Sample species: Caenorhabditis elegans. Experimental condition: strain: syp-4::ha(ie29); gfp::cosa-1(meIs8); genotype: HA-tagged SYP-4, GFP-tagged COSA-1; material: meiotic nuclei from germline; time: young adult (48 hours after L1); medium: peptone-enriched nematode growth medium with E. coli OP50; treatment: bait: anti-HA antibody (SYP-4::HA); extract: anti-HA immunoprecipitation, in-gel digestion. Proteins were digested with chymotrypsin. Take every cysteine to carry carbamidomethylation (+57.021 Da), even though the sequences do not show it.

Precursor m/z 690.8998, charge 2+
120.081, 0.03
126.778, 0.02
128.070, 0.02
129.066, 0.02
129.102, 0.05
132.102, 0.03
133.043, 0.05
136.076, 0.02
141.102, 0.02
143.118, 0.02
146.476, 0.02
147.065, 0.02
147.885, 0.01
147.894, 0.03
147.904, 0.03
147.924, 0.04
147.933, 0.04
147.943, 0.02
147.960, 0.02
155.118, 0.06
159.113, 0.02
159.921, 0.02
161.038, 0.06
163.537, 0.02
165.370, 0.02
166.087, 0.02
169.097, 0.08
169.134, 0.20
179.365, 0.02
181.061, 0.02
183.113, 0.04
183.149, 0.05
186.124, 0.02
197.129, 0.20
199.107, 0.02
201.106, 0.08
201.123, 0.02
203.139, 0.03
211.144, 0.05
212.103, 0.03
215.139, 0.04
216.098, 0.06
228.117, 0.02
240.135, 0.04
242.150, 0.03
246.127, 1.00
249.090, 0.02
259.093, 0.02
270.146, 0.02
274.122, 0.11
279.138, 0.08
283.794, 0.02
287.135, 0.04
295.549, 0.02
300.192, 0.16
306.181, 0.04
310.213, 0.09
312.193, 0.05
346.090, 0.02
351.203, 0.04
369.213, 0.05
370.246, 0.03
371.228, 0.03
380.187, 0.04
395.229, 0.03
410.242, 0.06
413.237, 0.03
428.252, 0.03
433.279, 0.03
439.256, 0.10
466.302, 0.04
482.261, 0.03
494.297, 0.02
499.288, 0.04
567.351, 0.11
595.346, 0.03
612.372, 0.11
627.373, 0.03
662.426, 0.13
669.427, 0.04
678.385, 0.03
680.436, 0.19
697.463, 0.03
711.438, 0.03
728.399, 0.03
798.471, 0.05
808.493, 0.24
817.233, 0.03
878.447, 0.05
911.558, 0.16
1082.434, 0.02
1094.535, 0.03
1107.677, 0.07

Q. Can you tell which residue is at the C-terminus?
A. The residue is leucine or isoleucine (L/I).

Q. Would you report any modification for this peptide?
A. No, none to report.

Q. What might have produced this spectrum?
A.
- CIPVIEKIQPAL [0.99]

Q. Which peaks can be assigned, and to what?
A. 246.127 = a2+; 680.436 = internal-PVIEKI; 911.558 = y8+; 300.192 = y3+; 274.122 = b2+; 567.351 = internal-PVIEK; 439.256 = internal-PVIE; 310.213 = internal-IPV; 1107.677 = y10+; 410.242 = y4-H2O+; 798.471 = y7+; 133.043 = a1+; 499.288 = internal-EKIQ; 669.427 = y6+; 370.246 = internal-KIQ; 203.139 = y2+; 132.102 = y1+; 428.252 = y4+; 371.228 = internal-IEK

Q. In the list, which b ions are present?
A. b2.